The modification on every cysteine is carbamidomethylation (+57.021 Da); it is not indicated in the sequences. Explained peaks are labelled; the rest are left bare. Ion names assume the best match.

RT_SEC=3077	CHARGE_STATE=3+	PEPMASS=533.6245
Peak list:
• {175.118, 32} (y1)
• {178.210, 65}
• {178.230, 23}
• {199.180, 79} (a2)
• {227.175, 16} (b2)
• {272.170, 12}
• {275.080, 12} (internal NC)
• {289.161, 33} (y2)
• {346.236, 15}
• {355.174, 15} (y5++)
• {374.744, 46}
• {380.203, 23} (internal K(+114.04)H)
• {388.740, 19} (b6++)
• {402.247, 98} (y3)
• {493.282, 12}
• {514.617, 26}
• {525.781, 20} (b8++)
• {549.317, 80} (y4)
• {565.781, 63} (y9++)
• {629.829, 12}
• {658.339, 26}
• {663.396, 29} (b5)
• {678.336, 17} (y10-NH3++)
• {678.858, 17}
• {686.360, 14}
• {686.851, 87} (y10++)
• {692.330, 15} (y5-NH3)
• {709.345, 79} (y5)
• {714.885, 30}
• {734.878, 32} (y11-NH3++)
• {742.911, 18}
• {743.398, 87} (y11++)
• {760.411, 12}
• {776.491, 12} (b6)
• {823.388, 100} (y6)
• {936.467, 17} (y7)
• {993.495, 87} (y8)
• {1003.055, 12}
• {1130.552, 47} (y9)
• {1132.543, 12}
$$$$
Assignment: ILK(+114.04)HGINCFINR - very high, 99%
Mods: a diglycine remnant of ubiquitin on K3; Error: +0.3 ppm; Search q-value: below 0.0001; Protein: T-complex protein 1 subunit beta (CCT2, P78371); Taxon: Homo sapiens; Precursor neutral mass: 1597.852 Da

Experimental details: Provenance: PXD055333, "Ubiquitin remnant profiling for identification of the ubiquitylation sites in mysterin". The sample comes from Homo sapiens. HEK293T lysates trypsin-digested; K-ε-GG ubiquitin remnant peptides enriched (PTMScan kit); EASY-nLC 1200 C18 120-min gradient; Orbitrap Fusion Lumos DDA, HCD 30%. Sample details: strain: HEK293T; material: cells; genotype: mysterin RZ finger mutant (H4509A) overexpression; extract: K-ε-GG ubiquitin remnant peptide enrichment. Cleaved with trypsin. The spectra come from Orbitrap Fusion Lumos, and fragmentation was by HCD.